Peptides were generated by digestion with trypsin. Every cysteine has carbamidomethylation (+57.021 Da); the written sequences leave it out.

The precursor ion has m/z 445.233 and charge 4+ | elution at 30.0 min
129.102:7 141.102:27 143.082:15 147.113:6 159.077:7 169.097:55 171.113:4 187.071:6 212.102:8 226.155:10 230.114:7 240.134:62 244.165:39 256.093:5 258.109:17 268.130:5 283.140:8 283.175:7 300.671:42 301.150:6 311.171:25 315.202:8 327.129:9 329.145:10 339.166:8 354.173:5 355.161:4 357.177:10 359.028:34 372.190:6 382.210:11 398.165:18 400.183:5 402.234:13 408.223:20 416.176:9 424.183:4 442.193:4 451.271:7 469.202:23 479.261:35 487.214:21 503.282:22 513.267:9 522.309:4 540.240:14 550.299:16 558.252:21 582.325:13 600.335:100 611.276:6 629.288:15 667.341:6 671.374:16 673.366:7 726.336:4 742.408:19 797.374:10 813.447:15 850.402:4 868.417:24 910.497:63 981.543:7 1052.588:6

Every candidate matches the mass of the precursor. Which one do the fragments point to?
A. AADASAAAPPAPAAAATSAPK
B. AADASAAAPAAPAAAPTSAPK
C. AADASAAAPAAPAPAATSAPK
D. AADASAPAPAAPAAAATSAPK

B.

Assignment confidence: 0.99
Labelled peaks: 147.113: y_1 +K, 244.165: y_2 +P, 315.202: y_3 +A, 402.234: y_4 +S, 503.282: y_5 +T, 600.335: y_6 +P, 300.671: y_6^2, 671.374: y_7 +A, 742.408: y_8 +A, 813.447: y_9 +A, 910.497: y_10 +P, 981.543: y_11 +A, 143.082: b_2 +AA, 258.109: b_3 +D, 329.145: b_4 +A, 416.176: b_5 +S, 487.214: b_6 +A, 558.252: b_7 +A, 629.288: b_8 +A, 726.336: b_9 +P, 797.374: b_10 +A, 868.417: b_11 +A, 129.102: y_1-H2O, 226.155: y_2-H2O, 582.325: y_6-H2O, 673.366: y_16-NH3^2, 398.165: b_5-H2O, 469.202: b_6-H2O, 540.240: b_7-H2O, 611.276: b_8-H2O, 850.402: b_11-H2O, 230.114: a_3, 301.150: a_4, 141.102: internal-AP-CO, 159.077: internal-AS, 169.097: internal-AP, 187.071: internal-AD, 240.134: internal-AAP, 311.171: internal-AAAP, 357.177: internal-APTS, 408.223: internal-PAAPA, 479.261: internal-PAAPAA